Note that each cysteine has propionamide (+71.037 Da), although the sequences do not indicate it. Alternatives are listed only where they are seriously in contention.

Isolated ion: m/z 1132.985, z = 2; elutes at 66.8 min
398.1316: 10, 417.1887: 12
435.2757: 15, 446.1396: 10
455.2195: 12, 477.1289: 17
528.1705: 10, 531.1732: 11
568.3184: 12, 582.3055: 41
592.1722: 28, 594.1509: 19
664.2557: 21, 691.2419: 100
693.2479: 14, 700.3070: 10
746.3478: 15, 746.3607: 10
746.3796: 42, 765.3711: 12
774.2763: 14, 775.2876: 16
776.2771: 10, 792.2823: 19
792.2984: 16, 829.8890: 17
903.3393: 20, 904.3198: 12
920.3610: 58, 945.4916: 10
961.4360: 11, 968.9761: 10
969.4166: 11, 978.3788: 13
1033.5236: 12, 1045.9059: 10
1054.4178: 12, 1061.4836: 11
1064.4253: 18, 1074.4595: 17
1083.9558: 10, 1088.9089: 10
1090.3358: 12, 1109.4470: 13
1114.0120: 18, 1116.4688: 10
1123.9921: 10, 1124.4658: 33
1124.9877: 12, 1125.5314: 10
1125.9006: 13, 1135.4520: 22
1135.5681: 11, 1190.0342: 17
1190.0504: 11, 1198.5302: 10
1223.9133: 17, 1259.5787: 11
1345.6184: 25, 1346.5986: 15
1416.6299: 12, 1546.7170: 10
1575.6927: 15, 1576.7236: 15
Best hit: (fo)-DMGEMVTQGQTDAQYM(ox)FLR - tentative
Precursor neutral mass: 2263.955 Da
Fragment matches:
398.1316: 10 <?>, 417.1887: 12 <?>
435.2757: 15 <y3>, 446.1396: 10 <?>
455.2195: 12 <?>, 477.1289: 17 <?>
528.1705: 10 <?>, 531.1732: 11 <?>
568.3184: 12 <?>, 582.3055: 41 <y4>
592.1722: 28 <b5>, 594.1509: 19 <?>
664.2557: 21 <?>, 691.2419: 100 <b6>
693.2479: 14 <?>, 700.3070: 10 <?>
746.3478: 15 <?>, 746.3607: 10 <?>
746.3796: 42 <?>, 765.3711: 12 <?>
774.2763: 14 <b7-H2O>, 775.2876: 16 <?>
776.2771: 10 <?>, 792.2823: 19 <b7>
792.2984: 16 <?>, 829.8890: 17 <?>
903.3393: 20 <b8-NH3>, 904.3198: 12 <?>
920.3610: 58 <b8>, 945.4916: 10 <?>
961.4360: 11 <?>, 968.9761: 10 <?>
969.4166: 11 <?>, 978.3788: 13 <?>
1033.5236: 12 <?>, 1045.9059: 10 <?>
1054.4178: 12 <?>, 1061.4836: 11 <y18++>
1064.4253: 18 <?>, 1074.4595: 17 <?>
1083.9558: 10 <?>, 1088.9089: 10 <?>
1090.3358: 12 <?>, 1109.4470: 13 <?>
1114.0120: 18 <?>, 1116.4688: 10 <?>
1123.9921: 10 <p-H2O++>, 1124.4658: 33 <p-NH3++>
1124.9877: 12 <?>, 1125.5314: 10 <?>
1125.9006: 13 <?>, 1135.4520: 22 <?>
1135.5681: 11 <?>, 1190.0342: 17 <?>
1190.0504: 11 <?>, 1198.5302: 10 <?>
1223.9133: 17 <?>, 1259.5787: 11 <?>
1345.6184: 25 <y11>, 1346.5986: 15 <?>
1416.6299: 12 <?>, 1546.7170: 10 <?>
1575.6927: 15 <?>, 1576.7236: 15 <?>

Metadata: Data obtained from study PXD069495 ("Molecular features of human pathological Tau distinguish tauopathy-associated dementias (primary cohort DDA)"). Sampled organism(s): Homo sapiens. Cortex homogenised, sarkosyl-insoluble fraction isolated by ultracentrifugation, FASP trypsin digestion with acrylamide alkylation, C18 desalting; nanoElute C18 90 min gradient on timsTOF Pro in DDA-PASEF mode. Experimental condition: material: cerebral cortex; clinical group: chronic traumatic encephalopathy; extract: sarkosyl-insoluble fraction. Proteolytic enzyme: trypsin. The instrument was timsTOF Pro.